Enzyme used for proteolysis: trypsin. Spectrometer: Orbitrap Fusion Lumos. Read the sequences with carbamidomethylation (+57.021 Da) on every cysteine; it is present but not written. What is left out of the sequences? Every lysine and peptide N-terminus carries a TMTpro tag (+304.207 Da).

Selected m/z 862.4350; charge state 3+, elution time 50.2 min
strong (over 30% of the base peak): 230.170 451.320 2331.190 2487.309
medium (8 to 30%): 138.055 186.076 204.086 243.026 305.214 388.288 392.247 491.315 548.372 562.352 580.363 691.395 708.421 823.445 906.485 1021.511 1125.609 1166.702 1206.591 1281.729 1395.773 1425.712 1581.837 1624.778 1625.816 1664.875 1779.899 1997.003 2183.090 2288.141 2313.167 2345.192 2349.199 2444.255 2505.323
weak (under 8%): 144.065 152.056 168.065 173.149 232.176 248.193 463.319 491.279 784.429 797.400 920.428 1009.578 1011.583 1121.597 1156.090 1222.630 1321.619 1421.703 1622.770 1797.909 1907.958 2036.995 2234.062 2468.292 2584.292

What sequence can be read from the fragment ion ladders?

The precursor sits at m/z 862.4350 with charge 3+, so the neutral mass is 2584.283 Da.

From the C-terminus, the y series, with water plus one proton (19.018) as its origin:
y1 451.320: +432.302 = K(+304.21)
y2 580.363: +129.043 = E
y3 708.421: +128.058 = Q
y4 823.445: +115.024 = D
How far from the last y ion to MH+? 1761.85 = a gap that this step does not resolve

We read the b series from the N-terminus, starting from a proton (1.007):
b1 392.247: +391.240 = S with the terminal +304.21
b2 491.315: +99.068 = V
b3 562.352: +71.037 = A
b? 1166.702: +604.350 = a gap that this step does not resolve
b? 1281.729: +115.027 = D
b? 1395.773: +114.044 = N
b? 1581.837: +186.064 = a mass that would fit W, or A + D, or E + G

Joining the ladders at b 1581.837 and y 823.445: 181.02 = T(+79.97)

Putting the steps together: SVA[604.350]DN[186.064]T[Phospho]DQEK. This is not a full sequence.

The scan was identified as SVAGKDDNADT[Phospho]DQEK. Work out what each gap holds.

GK[TMTpro]D accounts for the 604.350 gap (calc. 604.351).
AD accounts for the 186.064 gap (calc. 186.064).
Its calculated mass is 2584.284 Da, and the precursor gives 2584.283.

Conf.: confident
Peak annotations:
* 451.320 = y1
* 580.363 = y2
* 708.421 = y3
* 823.445 = y4
* 392.247 = b1
* 491.315 = b2
* 562.352 = b3
* 1166.702 = b6
* 1281.729 = b7
* 1395.773 = b8
* 1581.837 = b10
* 691.395 = y3-17
* 906.485 = y5-98
* 1021.511 = y6-98
* 1206.591 = y8-98
* 1321.619 = y9-98
* 1997.003 = y13-98
* 1664.875 = b11-98
* 1779.899 = b12-98
* 1907.958 = b13-98
* 2036.995 = b14-98
* 463.319 = a2
* 305.214 = cleaved tag